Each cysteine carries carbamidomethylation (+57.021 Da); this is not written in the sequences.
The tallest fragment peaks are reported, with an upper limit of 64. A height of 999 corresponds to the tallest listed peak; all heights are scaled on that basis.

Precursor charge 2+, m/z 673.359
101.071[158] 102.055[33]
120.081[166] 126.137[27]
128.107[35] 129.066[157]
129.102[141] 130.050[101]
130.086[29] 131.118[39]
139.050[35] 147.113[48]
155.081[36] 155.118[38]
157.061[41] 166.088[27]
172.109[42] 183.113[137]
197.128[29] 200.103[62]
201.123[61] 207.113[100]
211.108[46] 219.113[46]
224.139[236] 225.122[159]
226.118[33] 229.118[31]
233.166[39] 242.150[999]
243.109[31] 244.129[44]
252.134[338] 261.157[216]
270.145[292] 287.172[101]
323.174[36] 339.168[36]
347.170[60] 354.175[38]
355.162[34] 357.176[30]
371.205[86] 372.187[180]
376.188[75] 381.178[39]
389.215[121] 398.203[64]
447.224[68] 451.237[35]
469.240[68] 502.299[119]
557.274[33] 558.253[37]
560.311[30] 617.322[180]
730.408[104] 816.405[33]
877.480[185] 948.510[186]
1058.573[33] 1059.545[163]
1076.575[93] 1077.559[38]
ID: (+42.01)-NIQAFIDIQNK
Confidence in the match: strong
Elemental formula: C60H96N16O19
Intensity explained: 75%
Protein: Polyhydroxyalkanoate synthesis repressor PhaR (phaR, Q0KBP6)
Location: 102-112
Precursor neutral mass: 1344.703 Da
Identified fragments:
m/z 101.07: immonium Q
m/z 120.08: immonium F
m/z 129.07: a1
m/z 129.10: y1-18
m/z 130.09: y1-17
m/z 147.11: y1
m/z 157.06: b1
m/z 172.11: int QA-28
m/z 200.10: int QA
m/z 201.12: int ID-28
m/z 219.11: int AF
m/z 229.12: int ID
m/z 242.15: a2
m/z 243.11: int QN
m/z 244.13: y2-17
m/z 252.13: b2-18
m/z 261.16: y2
m/z 270.15: b2
m/z 347.17: int QAF
m/z 357.18: int DIQ
m/z 371.21: y3-18
m/z 372.19: y3-17
m/z 376.19: int FID
m/z 381.18: b3-17
m/z 389.22: y3
m/z 398.20: b3
m/z 447.22: int AFID
m/z 469.24: b4
m/z 502.30: y4
m/z 617.32: y5
m/z 730.41: y6
m/z 877.48: y7
m/z 948.51: y8
m/z 1058.57: y9-18
m/z 1059.55: y9-17
m/z 1076.58: y9

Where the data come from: Sample: Cupriavidus necator H16. Experimental condition: strain: Re2058/pCB113 (derived from H16); material: promoter pull-down eluate from crude protein extract; medium: mineral salts medium with canola oil and urea; treatment: promoter DNA pull-down. Digest: trypsin. Note that the instrument was Q Exactive HF. Fragment peaks have been charge-reduced to 1+ wherever their charge could be determined.